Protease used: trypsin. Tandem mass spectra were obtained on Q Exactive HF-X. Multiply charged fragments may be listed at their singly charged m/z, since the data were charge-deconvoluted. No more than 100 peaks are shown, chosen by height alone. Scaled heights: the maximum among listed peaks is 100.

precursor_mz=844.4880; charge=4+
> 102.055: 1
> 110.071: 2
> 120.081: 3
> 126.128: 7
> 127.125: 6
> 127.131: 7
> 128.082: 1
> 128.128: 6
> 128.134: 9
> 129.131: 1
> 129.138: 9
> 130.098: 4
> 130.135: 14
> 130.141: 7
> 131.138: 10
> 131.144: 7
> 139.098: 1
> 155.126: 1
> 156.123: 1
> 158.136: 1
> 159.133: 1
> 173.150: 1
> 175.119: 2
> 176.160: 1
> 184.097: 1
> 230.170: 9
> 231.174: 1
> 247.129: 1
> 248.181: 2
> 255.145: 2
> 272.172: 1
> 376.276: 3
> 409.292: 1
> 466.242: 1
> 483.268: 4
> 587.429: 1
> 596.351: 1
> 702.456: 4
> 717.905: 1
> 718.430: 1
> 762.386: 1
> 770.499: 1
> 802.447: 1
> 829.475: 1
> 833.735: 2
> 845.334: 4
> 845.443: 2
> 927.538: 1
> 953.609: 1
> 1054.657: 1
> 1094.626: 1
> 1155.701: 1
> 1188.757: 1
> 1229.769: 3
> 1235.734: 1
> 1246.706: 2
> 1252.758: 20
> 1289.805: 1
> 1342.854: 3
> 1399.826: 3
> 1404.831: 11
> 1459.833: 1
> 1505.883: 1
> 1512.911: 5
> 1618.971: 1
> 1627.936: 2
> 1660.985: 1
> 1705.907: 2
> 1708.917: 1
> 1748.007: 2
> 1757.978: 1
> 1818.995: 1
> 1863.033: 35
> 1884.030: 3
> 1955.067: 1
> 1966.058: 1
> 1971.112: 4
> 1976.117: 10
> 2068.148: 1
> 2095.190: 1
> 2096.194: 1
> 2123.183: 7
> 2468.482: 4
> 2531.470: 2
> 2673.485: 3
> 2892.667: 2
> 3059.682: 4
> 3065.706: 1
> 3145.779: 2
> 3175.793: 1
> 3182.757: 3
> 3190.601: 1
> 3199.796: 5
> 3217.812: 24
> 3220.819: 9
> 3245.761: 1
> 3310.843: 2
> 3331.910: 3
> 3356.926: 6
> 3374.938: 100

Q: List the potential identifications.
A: {"(tmt)-K(tmt)DEK(tmt)TDTLEDLFPTTK(tmt)IPNPR": 0.99}

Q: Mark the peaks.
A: precursor = 3374.938 | b10 = 1863.033 | y9 = 1252.758 | reporter ion = 130.135 | b6 = 1404.831 | reporter ion = 131.138 | b11 = 1976.117 | cleaved tag = 230.170 | reporter ion = 128.134 | reporter ion = 129.138 | reporter ion = 127.131 | b12 = 2123.183 | reporter ion = 130.141 | reporter ion = 131.144 | reporter ion = 126.128 | reporter ion = 127.125 | reporter ion = 128.128 | y11 = 1512.911 | b2 = 702.456 | y4 = 483.268 | y15 = 1971.112 | y19 = 2673.485 | imm(F) = 120.081 | y10 = 1399.826 | b17 = 2892.667 | b9 = 1748.007 | y2-NH3 = 255.145 | y12 = 1627.936 | y1 = 175.119 | y2 = 272.172 | cleaved tag isotope = 231.174 | int(PTTK(tmt)I) = 770.499 | y7 = 1054.657 | y9-NH3 = 1235.734 | y5 = 596.351 | a12 isotope = 2096.194 | y8 = 1155.701 | reporter ion = 129.131 | b5 = 1289.805 | b4 = 1188.757 | b1 = 587.429 | b8 = 1618.971 | b7 = 1505.883 | a12 = 2095.190 | imm(E) = 102.055 | y6 = 953.609 | y4-NH3 = 466.242

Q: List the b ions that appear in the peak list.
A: b1, b2, b4, b5, b6, b7, b8, b9, b10, b11, b12 and b17.

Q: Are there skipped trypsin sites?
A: The peptide has 3, after K1, K4 and K16.

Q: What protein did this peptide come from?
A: X-ray repair cross-complementing protein 5 (XRCC5, P13010), residues 466 to 486.

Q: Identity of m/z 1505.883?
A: Ion b7 is the peak at m/z 1505.883: the first 7 residues (KDEKTDT), charge 1+.